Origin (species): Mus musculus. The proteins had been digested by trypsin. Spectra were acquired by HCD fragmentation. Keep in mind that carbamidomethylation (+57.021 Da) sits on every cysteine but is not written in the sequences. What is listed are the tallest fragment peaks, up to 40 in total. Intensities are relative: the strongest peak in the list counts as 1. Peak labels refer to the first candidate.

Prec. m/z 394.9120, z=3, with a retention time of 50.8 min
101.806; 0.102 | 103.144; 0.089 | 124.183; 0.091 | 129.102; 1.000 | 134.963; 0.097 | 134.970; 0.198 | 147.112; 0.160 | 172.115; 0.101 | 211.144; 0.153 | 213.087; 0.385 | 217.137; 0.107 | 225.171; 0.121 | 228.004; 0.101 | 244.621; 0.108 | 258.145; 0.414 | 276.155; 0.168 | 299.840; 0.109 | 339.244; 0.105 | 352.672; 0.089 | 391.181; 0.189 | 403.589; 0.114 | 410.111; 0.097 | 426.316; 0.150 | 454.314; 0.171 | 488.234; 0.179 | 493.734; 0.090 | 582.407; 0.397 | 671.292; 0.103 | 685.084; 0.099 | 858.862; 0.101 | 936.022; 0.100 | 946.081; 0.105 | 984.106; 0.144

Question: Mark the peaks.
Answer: 147.11 y1, 276.16 y2, 391.18 y3, 488.23 y4, 244.62 y4 2+, 454.31 b4, 582.41 b5, 129.10 y1-H2O, 258.15 y2-H2O, 339.24 b6-H2O 2+, 426.32 a4

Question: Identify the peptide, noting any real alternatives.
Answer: RLAIKLPDEK
Confidence in the match: secure
Could also be: none